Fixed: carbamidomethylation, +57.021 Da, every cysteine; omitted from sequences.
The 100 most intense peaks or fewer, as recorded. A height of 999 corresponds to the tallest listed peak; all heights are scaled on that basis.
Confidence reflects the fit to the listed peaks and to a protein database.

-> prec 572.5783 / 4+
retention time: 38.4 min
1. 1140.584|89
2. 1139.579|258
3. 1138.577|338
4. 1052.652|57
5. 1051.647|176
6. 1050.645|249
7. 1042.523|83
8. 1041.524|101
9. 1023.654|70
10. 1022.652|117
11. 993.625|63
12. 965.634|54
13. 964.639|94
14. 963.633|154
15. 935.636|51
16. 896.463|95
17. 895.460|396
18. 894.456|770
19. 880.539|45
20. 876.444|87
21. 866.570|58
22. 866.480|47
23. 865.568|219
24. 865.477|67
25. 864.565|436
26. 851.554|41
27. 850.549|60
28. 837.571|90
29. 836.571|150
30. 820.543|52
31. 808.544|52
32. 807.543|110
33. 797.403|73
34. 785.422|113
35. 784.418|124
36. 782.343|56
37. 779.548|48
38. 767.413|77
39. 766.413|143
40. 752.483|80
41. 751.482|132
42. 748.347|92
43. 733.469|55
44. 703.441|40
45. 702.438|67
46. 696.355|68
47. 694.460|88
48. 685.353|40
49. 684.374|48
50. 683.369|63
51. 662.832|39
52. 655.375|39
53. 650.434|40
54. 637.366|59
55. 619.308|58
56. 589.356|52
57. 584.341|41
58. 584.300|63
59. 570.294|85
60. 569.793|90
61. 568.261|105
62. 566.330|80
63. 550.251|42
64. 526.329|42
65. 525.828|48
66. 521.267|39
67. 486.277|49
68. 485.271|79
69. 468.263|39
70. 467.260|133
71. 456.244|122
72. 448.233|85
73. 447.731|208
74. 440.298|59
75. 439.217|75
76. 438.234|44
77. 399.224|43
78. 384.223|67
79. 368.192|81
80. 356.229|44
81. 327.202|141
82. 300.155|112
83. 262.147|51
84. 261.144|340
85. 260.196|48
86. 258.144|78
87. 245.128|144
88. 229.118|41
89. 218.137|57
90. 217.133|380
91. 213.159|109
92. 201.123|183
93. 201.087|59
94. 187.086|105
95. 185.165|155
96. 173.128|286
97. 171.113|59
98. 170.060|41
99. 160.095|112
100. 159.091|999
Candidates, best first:
#1 VGLIRPITLWPFPTKEYEK (99%)
PTMs: none; Matched intensity: 45%; Bond coverage: 9 of 18; Taxon: Acetivibrio thermocellus; Measured neutral mass: 2286.284 Da; Order taken from the database: V1-T8, Y17-K19
Fragment matches: 159.091 (imm W) | 160.095 (imm W M+1) | 258.144 (y2-H2O) | 327.202 (PTK internal) | 439.217 (y3) | 440.298 (GLIR internal) | 447.731 (y7^2+) | 448.233 (y7^2+ M+1) | 456.244 (PTKE internal) | 521.267 (y8^2+) | 550.251 (y4-H2O) | 568.261 (y4) | 569.793 (y9^2+) | 570.294 (y9^2+ M+1) | 619.308 (PTKEY internal) | 662.832 (y10^2+) | 696.355 (y5) | 748.347 (PTKEYE internal) | 797.403 (y6) | 850.549 (b8) | 851.554 (b8 M+1) | 876.444 (y7-H2O) | 894.456 (y7) | 895.460 (y7 M+1) | 896.463 (y7 M+2) | 935.636 (a9) | 963.633 (b9) | 964.639 (b9 M+1) | 965.634 (b9 M+2) | 1041.524 (y8) | 1042.523 (y8 M+1) | 1138.577 (y9) | 1139.579 (y9 M+1) | 1140.584 (y9 M+2)

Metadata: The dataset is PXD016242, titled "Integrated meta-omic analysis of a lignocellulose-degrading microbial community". Sample conditions: organism: SEM1b microbial consortium (Ruminiclostridium thermocellum, Coprothermobacter proteolyticus, Methanothermobacter thermautotrophicus and others); material: cells from culture; medium: spruce cellulose medium; time: 13 h. Protease: trypsin. Spectra were acquired by HCD fragmentation; the instrument was Q Exactive.